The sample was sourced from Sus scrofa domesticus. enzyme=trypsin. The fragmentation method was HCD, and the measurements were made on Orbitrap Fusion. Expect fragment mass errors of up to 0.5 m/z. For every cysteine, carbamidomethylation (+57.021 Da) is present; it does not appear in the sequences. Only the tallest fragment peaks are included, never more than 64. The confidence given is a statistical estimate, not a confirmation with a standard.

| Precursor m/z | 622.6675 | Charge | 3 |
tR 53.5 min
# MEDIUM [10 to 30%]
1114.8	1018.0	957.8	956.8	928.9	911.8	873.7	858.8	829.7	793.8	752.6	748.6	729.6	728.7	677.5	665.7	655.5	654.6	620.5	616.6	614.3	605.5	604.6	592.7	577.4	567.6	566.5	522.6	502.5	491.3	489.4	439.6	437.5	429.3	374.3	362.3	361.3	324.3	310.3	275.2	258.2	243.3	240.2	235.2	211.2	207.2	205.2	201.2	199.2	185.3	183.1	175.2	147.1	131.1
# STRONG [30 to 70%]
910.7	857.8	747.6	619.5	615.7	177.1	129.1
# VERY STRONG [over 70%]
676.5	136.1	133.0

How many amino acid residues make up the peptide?
It contains 16 residues.

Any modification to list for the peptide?
Negative.

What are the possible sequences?
KYPLLIEVYAGPCSQK (0.99)

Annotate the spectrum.
362.3 [y3] | 502.5 [b4] | 522.6 [y4] | 615.7 [b5] | 616.6 [b5 isotope] | 619.5 [y5] | 676.5 [y6] | 677.5 [y6 isotope] | 728.7 [b6] | 747.6 [y7] | 748.6 [y7 isotope] | 829.7 [a7] | 857.8 [b7] | 858.8 [b7 isotope] | 910.7 [y8] | 911.8 [y8 isotope] | 956.8 [b8] | 957.8 [b8 isotope]

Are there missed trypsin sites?
Missed cleavages: 1; C-terminal to K1.